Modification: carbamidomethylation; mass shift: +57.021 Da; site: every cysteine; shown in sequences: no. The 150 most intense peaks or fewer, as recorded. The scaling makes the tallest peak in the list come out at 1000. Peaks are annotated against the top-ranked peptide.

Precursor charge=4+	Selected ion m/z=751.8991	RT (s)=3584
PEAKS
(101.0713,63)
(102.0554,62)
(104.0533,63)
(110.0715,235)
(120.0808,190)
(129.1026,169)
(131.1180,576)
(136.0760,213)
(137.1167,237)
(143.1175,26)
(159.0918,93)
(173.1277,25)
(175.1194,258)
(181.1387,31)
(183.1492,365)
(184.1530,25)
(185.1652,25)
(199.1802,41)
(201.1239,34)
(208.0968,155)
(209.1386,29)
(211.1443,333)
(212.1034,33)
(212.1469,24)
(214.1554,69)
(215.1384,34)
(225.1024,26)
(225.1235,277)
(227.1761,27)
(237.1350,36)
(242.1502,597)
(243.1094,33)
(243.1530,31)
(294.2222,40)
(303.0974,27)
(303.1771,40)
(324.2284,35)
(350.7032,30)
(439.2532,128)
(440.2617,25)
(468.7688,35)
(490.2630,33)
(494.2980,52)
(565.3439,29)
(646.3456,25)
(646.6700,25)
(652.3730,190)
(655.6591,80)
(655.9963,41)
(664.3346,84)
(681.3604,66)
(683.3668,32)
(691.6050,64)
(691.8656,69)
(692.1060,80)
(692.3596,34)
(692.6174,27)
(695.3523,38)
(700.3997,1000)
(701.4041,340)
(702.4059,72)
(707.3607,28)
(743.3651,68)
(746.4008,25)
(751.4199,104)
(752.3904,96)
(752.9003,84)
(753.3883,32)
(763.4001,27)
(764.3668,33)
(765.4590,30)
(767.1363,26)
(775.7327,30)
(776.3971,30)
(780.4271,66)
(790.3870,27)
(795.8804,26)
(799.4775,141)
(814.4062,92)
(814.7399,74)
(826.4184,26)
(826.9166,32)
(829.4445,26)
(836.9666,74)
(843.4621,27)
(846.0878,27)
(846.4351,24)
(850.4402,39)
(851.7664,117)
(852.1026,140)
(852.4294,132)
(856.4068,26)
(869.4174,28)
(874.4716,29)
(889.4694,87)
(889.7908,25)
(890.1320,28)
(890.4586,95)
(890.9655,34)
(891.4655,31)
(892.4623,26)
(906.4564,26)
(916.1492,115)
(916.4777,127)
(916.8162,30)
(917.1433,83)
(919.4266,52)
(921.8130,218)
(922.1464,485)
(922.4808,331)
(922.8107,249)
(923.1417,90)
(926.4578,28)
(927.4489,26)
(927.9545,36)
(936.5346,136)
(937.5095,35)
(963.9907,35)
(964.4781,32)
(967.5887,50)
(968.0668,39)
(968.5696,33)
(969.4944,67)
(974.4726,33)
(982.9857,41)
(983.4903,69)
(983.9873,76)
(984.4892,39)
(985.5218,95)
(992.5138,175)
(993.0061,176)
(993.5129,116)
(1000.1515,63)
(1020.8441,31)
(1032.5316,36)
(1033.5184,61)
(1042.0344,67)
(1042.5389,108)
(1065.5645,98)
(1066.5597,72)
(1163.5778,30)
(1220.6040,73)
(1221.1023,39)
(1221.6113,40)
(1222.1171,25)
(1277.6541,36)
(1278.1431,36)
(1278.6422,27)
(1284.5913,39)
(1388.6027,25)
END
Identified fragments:
Q immonium	101.07
E immonium	102.06
M immonium	104.05
H immonium	110.07
F immonium	120.08
internal-LS-CO	173.13
y1	175.12
internal-PL-CO	183.15
internal-PL-CO 13C	184.15
internal-LL-CO	199.18
internal-LS	201.12
internal-HV-CO	209.14
internal-PL	211.14
internal-PL 13C	212.15
a2	214.16
b2-NH3	225.12
internal-LL	227.18
internal-HV	237.14
b2	242.15
internal-NQ	243.11
b2 13C	243.15
internal-PLL	324.23
y6(2+)	350.70
internal-PLLD	439.25
y8(2+)	468.77
y4	490.26
internal-PLLDNQ	681.36
y6-NH3	683.37
y12-NH3(2+)	695.35
y6	700.40
y6 13C	701.40
y6 13C2	702.41
y20(3+)	775.73
y7	799.48
y14(2+)	826.42
y14(2+) 13C	826.92
y22(3+)	851.77
y22(3+) 13C	852.10
y22(3+) 13C2	852.43
y23(3+)	889.47
y15(2+)	890.46
y15(2+) 13C	890.97
y15(2+) 13C2	891.47
y24(3+)	921.81
y24(3+) 13C	922.15
y24(3+) 13C2	922.48
y24(3+) 13C3	922.81
y8	936.53
y16(2+)	963.99
y17-H2O(2+)	983.49
y17-H2O(2+) 13C	983.99
y17-H2O(2+) 13C2	984.49
y17(2+)	992.51
y18-NH3(2+)	1033.52
y18(2+)	1042.03
y18(2+) 13C	1042.54
y9	1065.56
y9 13C	1066.56
y21(2+)	1220.60
y21(2+) 13C	1221.10
y21(2+) 13C2	1221.61
y21(2+) 13C3	1222.12
First choice: LQPLLDNQVGFKNMQNVEHVPLSLDR (high)
Elemental formula: C132H214N38O40S
Calculated mass: 3003.5600 Da
Precursor error: +2.4 ppm
Intensity explained: 59%
Backbone bonds with an ion: 16 of 25
Order taken from the database: L1-Q2, N7-Q8, N13-V17, P21-L22, S23-D25

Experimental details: The sample was prepared from Homo sapiens. Sample details: strain: MCF-7; material: cell lysate; method: SILAC, Q Exactive; silac pair: MCF-7 vs MCF-7 control. Fragmentation was done with HCD.